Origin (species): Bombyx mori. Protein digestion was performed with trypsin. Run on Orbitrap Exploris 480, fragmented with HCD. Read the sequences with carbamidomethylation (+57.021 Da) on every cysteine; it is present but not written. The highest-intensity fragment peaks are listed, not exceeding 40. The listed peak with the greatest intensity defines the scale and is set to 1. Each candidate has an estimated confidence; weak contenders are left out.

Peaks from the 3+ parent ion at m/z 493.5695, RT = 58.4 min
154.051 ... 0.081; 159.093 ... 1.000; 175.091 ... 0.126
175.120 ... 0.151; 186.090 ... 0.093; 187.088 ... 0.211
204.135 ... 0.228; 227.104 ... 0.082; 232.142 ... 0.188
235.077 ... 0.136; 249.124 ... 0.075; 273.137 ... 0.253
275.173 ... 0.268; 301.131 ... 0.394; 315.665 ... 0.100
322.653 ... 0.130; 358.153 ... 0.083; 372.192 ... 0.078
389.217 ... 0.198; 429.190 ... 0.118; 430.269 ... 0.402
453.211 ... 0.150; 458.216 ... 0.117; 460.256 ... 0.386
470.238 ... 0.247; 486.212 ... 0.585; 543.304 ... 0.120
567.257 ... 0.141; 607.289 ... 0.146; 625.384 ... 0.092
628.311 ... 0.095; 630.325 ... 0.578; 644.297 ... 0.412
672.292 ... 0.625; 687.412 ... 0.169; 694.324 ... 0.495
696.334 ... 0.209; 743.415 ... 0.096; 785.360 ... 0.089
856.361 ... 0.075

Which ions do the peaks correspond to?
y2 204.135; y3 275.173; y4 389.217; y5 460.256; y6 607.289; y7 694.324; b2 301.131; b3 358.153; b4 429.190; b5 486.212; b6 672.292; y4-NH3 372.192; y7-CH4SO 630.325; a2 273.137; a5 458.216; a6 644.297; int. AN 186.090; int. SM(+15.99) 235.077; imm. W 159.093

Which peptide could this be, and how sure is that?
HYGAGWLSM(+15.99)ANAGK
Confidence: 99%

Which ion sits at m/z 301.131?
Ion b2 is the peak at m/z 301.131: the first 2 residues (HY), charge 1+.

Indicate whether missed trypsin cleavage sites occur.
The peptide contains none.

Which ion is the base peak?
It is imm. W at m/z 159.093: the immonium ion of tryptophan.

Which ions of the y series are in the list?
y2, y3, y4, y5, y6 and y7.